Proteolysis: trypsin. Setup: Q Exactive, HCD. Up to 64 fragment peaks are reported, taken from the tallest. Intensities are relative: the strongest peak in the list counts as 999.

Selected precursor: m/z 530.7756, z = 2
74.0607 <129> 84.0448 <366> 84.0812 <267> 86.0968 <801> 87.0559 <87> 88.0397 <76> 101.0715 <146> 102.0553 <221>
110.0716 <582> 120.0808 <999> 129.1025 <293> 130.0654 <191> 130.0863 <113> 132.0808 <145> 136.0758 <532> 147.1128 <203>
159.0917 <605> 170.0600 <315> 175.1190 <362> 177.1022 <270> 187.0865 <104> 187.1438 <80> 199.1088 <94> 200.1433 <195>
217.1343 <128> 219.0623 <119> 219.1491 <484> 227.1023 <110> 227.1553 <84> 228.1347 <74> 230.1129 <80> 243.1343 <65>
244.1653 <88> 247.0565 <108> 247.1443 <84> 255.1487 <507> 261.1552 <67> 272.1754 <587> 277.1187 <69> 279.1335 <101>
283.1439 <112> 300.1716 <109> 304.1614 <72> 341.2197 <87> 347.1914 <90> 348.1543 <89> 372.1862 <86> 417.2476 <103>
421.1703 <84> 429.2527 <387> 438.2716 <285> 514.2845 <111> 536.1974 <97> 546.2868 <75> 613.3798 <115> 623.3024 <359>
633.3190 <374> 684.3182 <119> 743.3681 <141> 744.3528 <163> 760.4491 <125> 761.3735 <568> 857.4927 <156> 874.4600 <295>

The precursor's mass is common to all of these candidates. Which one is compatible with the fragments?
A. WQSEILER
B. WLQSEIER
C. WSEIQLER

WLQSEIER, labeled B. Count of matched b and y ions: 4 for A, 8 for B and 4 for C.

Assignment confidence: 0.99
Peak assignments:
175.1190,y1
304.1614,y2
417.2476,y3
546.2868,y4
633.3190,y5
761.3735,y6
874.4600,y7
300.1716,b2
743.3681,y6-H2O
744.3528,y6-NH3
372.1862,y6-H2O^2
272.1754,a2
84.0448,Imm-E-H2O
86.0968,Imm-L/I
101.0715,Imm-Q
102.0553,Imm-E
159.0917,Imm-W